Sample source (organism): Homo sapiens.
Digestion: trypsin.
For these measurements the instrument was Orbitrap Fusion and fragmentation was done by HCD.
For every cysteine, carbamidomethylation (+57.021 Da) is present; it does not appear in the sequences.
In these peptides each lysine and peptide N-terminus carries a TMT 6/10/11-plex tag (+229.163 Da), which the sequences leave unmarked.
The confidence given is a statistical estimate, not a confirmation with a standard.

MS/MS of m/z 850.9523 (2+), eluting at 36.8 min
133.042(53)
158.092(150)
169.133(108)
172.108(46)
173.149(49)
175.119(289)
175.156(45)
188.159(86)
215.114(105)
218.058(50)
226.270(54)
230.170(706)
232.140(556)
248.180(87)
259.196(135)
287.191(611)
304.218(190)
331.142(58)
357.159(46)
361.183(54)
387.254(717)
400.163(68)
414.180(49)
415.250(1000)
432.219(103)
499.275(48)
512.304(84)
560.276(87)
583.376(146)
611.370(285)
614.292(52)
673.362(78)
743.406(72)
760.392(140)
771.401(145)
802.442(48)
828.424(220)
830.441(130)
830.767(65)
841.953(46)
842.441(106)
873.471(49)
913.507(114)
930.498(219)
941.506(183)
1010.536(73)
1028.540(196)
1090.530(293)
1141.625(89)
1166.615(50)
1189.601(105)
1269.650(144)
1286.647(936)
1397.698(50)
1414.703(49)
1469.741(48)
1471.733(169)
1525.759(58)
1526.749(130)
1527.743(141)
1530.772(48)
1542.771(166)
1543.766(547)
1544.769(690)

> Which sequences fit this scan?
GQPVCGLSLQAEGR
Match probability: 0.99

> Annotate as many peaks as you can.
b2 at 415.250; y12 at 1286.647; a2 at 387.254; cleaved tag at 230.170; b1 at 287.191; y2 at 232.140; y10 at 1090.530; y1 at 175.119; b4 at 611.370; b6 at 828.424; y9 at 930.498; b8 at 1028.540; b7 at 941.506; y1-NH3 at 158.092; a4 at 583.376; b5 at 771.401; y7 at 760.392; a1 at 259.196; a7 at 913.507; parent-NH3(2+) at 842.441; y2-NH3 at 215.114; y11 at 1189.601; y4 at 432.219; b9 at 1141.625; y5 at 560.276; b3 at 512.304; y6 at 673.362; b8-H2O at 1010.536; a5 at 743.406; CGL internal at 331.142; y3 at 361.183; imm C(cam) at 133.042; PVCGLS internal at 614.292; CG internal at 218.058; y8 at 873.471; PVCG internal at 414.180; y13 at 1414.703; parent-H2O(2+) at 841.953; PVC internal at 357.159

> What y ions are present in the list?
y1, y2, y3, y4, y5, y6, y7, y8, y9, y10, y11, y12 and y13.

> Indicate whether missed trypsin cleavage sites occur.
Count: 0.

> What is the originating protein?
Protoporphyrinogen oxidase (PPOX, P50336), residues 254 to 267.

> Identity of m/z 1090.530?
m/z 1090.530 is identified as y10, representing the last 10 residues (CGLSLQAEGR), charge 1+.